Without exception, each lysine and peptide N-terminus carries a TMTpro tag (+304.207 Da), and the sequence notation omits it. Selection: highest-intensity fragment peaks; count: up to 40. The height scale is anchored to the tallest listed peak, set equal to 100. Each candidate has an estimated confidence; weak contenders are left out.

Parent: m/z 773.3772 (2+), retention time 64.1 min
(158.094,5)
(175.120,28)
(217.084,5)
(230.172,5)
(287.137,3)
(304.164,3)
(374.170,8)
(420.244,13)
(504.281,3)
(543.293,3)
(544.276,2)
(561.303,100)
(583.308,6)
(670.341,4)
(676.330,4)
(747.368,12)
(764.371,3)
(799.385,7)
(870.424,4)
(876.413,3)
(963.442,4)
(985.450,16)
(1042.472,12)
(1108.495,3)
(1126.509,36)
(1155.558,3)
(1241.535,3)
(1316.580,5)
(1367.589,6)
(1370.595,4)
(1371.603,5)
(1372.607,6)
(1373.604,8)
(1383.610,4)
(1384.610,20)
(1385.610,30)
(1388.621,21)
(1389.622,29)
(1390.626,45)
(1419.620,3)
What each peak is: 175.120 is y1+ +R, 304.164 is y2+ +E, 504.281 is y4+ +LS, 561.303 is y5+ +G, 676.330 is y6+ +D, 747.368 is y7+ +A, 876.413 is y8+ +E, 963.442 is y9+ +S, 1126.509 is y10+ +Y, 420.244 is b1+ +D, 583.308 is b2+ +Y, 670.341 is b3+ +S, 799.385 is b4+ +E, 870.424 is b5+ +A, 985.450 is b6+ +D, 1042.472 is b7+ +G, 1155.558 is b8+ +L, 158.094 is y1-NH3+, 287.137 is y2-NH3+, 374.170 is y3-NH3+, 543.293 is y5-H2O+, 544.276 is y5-NH3+, 1108.495 is y10-H2O+, 764.371 is prec-H2O++, 217.084 is internal SE
Candidate sequences:
1. DYSEADGLSER, probability 0.99
Modified residues: only the fixed ones
Monoisotopic mass: 1544.7279 Da
Precursor mass error: +7.7 ppm
Precursor neutral mass: 1544.740 Da

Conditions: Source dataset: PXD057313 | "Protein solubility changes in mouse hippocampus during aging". The sample originates from Mus musculus. Sample details: run type: fraction series; material: hippocampus; fraction: 7. Cleaved with trypsin. Which instrument and fragmentation? Orbitrap Exploris 480 and HCD.